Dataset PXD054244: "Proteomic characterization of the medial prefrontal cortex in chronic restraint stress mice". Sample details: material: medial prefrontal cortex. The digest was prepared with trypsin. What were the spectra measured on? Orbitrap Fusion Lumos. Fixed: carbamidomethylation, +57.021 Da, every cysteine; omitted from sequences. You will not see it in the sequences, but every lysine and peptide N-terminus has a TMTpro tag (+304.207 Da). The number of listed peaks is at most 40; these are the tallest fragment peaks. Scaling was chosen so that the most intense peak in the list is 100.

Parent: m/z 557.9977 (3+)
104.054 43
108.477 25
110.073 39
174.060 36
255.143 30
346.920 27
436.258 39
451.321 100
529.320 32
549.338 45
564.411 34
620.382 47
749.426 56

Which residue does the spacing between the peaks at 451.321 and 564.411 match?
Spacing 113.090 -> leucine or isoleucine (L/I), residue mass 113.084.

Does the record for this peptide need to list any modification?
Negative.

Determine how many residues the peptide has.
9 amino acid residues.

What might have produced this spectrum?
1. MLAELDMLK: near certain, 99%

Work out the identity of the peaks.
451.321,y1
749.426,b4
620.382,b3
549.338,b2
104.054,M immonium
436.258,b1
564.411,y2